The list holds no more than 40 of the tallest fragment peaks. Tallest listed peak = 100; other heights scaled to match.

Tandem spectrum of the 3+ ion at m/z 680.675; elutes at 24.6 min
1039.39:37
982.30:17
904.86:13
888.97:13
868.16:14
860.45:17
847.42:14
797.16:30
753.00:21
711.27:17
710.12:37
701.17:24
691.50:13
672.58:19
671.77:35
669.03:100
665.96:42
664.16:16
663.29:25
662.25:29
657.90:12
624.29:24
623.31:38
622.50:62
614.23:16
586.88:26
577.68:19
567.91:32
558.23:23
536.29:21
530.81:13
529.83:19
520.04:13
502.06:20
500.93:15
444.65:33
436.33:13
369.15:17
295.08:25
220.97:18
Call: QHPIGQQVLGGGASSSSQSSK (near certain, 99%)
Modifications: none
Neutral mass: 2039.003 Da
Ion assignments: 536.29 = y5, 710.12 = y7, 797.16 = y8, 868.16 = y9, 982.30 = y11, 1039.39 = y12, 520.04 = y12(2+), 444.65 = b8(2+), 529.83 = b10(2+), 558.23 = b11(2+), 586.88 = b12(2+), 622.50 = b13(2+), 665.96 = b14(2+), 753.00 = b16(2+), 567.91 = y13-18(2+), 577.68 = b12-18(2+), 860.45 = b18(2+) or a8, 711.27 = y7+i

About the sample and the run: Digestion protease: trypsin. For these spectra the fragmentation method was CID. Fragment m/z values are accurate only to about 0.5.